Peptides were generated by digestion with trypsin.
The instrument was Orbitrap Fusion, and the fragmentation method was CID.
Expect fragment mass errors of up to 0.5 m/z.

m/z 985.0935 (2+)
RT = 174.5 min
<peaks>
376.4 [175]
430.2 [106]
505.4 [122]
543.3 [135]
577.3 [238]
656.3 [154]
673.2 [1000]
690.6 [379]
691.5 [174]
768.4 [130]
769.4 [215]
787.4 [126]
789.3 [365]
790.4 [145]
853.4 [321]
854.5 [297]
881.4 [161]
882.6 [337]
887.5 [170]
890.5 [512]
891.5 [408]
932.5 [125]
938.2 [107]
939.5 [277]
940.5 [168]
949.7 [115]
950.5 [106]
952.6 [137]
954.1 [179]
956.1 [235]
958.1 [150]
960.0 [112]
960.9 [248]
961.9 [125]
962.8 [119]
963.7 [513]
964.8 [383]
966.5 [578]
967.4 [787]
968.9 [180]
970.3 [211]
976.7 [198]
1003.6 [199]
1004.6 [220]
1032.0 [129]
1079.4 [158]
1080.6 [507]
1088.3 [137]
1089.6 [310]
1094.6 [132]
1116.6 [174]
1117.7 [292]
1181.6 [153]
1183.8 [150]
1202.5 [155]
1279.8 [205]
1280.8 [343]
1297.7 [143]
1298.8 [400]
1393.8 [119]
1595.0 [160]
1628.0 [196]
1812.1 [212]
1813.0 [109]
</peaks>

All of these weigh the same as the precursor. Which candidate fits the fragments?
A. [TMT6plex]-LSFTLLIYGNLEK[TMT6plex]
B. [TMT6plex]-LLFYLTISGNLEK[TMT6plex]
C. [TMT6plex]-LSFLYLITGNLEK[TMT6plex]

C, peptide [TMT6plex]-LSFLYLITGNLEK[TMT6plex].

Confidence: 0.99
Identified fragments:
  376.4 y1
  430.2 b2
  505.4 y2
  577.3 b3
  690.6 b4
  691.5 b4+i
  789.3 y5
  790.4 y5+i
  853.4 b5
  890.5 y6
  966.5 b6
  1003.6 y7
  1079.4 b7
  1116.6 y8
  1279.8 y9